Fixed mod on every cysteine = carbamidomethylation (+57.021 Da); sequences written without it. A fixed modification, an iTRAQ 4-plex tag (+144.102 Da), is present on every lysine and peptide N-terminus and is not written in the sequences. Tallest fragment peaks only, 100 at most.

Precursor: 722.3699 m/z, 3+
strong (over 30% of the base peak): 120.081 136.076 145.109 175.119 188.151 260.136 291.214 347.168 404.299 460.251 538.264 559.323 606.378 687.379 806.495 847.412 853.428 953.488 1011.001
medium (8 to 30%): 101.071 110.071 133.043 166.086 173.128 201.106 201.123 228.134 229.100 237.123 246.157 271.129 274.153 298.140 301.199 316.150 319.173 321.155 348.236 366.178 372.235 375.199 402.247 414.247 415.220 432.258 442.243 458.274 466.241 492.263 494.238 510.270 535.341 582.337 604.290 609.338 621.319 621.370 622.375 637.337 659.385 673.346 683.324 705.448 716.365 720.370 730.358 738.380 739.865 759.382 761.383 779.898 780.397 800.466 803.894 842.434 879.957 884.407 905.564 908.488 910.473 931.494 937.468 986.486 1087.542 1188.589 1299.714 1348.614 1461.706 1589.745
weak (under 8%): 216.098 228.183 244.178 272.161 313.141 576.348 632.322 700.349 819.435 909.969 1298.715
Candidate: DSIVQLCTTRPERPMAF
Assignment confidence: confident
Calculated mass: 2164.0891 Da
Mass error: -0.6 ppm
Matched intensity: 42%
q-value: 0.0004
Measured neutral mass: 2164.088 Da
Cleavage: one end was not made by the enzyme
Annotated peaks: b3 at 460.251 | y7 at 847.412 | b1 at 260.136 | b2 at 347.168 | y16++ at 953.488 | intact tag at 145.109 | b4 at 559.323 | b5 at 687.379 | y14++ at 853.428 | imm(F) at 120.081 | a3 at 432.258 | y11-NH3 at 1348.614 | y13++ at 803.894 | y5 at 621.319 | y1 at 166.086 | b13-NH3++ at 842.434 | y12-NH3 at 1461.706 | imm(C(cam)) at 133.043 | y9-NH3 at 1087.542 | y10-NH3 at 1188.589 | b3-H2O at 442.243 | imm(Q) at 101.071 | y15++ isotope at 910.473 | b6 at 800.466 | y12++ at 739.865 | y2 at 237.123 | a2 at 319.173 | y8-NH3 at 986.486 | parent-H2O+++ at 716.365 | y13-NH3 at 1589.745 | y11++ at 683.324 | y5-NH3 at 604.290 | a5 at 659.385 | y15++ at 909.969

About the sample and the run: The biological material was derived from Mus musculus. Conditions of this sample: material: sperm; itraq mix: Cmtm4 knockout and wild type. The protease here was trypsin. The mass spectrometer used for acquisition was Q Exactive.